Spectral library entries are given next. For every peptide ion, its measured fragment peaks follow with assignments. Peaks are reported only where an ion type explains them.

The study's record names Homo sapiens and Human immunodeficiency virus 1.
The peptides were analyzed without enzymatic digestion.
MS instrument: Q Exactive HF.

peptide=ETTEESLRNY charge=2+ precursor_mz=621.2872
[86.096]=3344 = Imm-L/I
[102.055]=2437 = a1+
[136.076]=4268 = Imm-Y
[182.081]=1778 = y1+
[203.103]=2801 = a2+
[213.087]=3277 = b2-H2O+
[231.097]=4141 = b2+
[278.113]=1302 = y2-H2O+
[279.098]=699 = y2-NH3+
[296.124]=2706 = y2+
[314.135]=1727 = b3-H2O+
[443.178]=1036 = b4-H2O+
[452.225]=3859 = y3+
[497.235]=721 = y8-H2O++
[565.309]=2441 = y4+
[652.341]=10000 = y5+
[763.373]=966 = y6-H2O+
[781.383]=8981 = y6+
[892.415]=906 = y7-H2O+
[910.426]=3589 = y7+
[928.436]=844 = b8-H2O+
[1011.473]=4245 = y8+
Match probability: 99%

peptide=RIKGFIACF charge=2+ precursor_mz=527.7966
[84.081]=486 = Imm-K-NH3
[86.096]=10000 = Imm-L/I
[120.081]=1306 = Imm-F
[166.086]=1268 = y1+
[269.095]=656 = y2+
[574.382]=205 = a5+
[602.377]=198 = b5+
[687.466]=1882 = a6+
[715.460]=448 = b6+
[758.503]=2134 = a7+
[786.498]=479 = b7+
[861.510]=655 = a8+
[889.508]=409 = b8+
[1054.586]=1041 = parent+
Match probability: 98%

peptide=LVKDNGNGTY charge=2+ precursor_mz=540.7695
[84.081]=4434 = Imm-K-NH3
[86.097]=8081 = Imm-L/I
[136.076]=4841 = Imm-Y
[159.076]=509 = internal GT
[182.081]=9092 = y1+
[185.165]=10000 = a2+
[213.160]=3220 = b2+
[265.120]=645 = y2-H2O+
[283.129]=2074 = y2+
[322.140]=758 = y3-H2O+
[401.145]=347 = internal DNGN
[441.227]=593 = b9-H2O++
[456.281]=478 = b4+
[570.323]=470 = b5+
[627.343]=1451 = b6+
[741.387]=528 = b7+
[798.410]=551 = b8+
[850.368]=1414 = y8-H2O+
[851.356]=581 = y8-NH3+
[868.379]=2915 = y8+
[882.428]=422 = b9-NH3+
[899.458]=446 = b9+
[967.448]=441 = y9+
Match probability: 99%